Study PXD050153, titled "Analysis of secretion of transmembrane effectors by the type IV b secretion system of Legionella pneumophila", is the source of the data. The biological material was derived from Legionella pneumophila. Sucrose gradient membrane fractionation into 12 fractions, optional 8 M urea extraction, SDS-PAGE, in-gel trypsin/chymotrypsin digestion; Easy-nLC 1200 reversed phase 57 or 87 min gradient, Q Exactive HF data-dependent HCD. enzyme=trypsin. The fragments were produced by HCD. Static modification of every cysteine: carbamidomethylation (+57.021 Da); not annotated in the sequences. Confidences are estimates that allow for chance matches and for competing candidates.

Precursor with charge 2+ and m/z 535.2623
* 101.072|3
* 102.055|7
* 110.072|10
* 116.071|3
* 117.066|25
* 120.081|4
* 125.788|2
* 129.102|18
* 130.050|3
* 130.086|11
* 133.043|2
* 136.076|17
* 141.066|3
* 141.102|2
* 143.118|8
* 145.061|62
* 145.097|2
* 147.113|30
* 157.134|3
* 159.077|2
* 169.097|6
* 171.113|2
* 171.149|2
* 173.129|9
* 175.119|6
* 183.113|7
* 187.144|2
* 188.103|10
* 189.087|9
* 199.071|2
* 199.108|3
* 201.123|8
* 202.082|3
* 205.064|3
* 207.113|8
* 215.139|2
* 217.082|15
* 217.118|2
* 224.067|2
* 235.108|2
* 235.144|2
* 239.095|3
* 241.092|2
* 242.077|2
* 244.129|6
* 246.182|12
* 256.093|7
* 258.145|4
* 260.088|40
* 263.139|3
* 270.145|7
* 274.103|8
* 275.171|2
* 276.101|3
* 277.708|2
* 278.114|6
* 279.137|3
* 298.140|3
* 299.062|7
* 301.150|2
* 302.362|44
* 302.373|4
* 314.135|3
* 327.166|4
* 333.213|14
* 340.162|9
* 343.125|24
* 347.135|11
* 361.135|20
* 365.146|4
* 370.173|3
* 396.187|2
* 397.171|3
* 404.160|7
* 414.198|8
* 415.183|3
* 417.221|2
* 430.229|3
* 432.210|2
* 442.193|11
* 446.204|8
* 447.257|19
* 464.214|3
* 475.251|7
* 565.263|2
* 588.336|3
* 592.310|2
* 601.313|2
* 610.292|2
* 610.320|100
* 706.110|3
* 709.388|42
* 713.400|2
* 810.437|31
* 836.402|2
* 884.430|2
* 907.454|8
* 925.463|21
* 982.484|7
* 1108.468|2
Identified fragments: y1 +K = 147.11, y2 +V = 246.18, y3 +S = 333.21, y4 +N = 447.26, y5 +Y = 610.32, y6 +V = 709.39, y7 +T = 810.44, y8 +D = 925.46, y9 +G = 982.48, b2 +SG = 145.06, b3 +D = 260.09, b4 +T = 361.14, y1-H2O = 129.10, y1-NH3 = 130.09, y4-NH3 = 430.23, y5-H2O = 592.31, y8-H2O = 907.45, b3-H2O = 242.08, b4-H2O = 343.13, b5-H2O = 442.19, a2 = 117.07, int. TV-CO = 173.13, int. TV-H2O = 183.11, int. DT-CO = 189.09, int. DT-H2O = 199.07, int. TV = 201.12, int. NS = 202.08, int. DT = 217.08, int. VY-CO = 235.14, int. GDT-H2O = 256.09, int. VY = 263.14, int. GDT = 274.10, int. YN = 278.11, int. NSV = 301.15, int. YNS-H2O = 347.14, int. YNS = 365.15, int. VYNS = 464.21, imm Y = 136.08
Proposed sequence: SGDTVYNSVK
Match probability: 99%
Precursor mass error: +1.2 ppm; Share of listed intensity explained: 69%; Backbone bonds with an ion: 9 of 9; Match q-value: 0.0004; Taxon: Legionella pneumophila; Residues the ladder does not order: none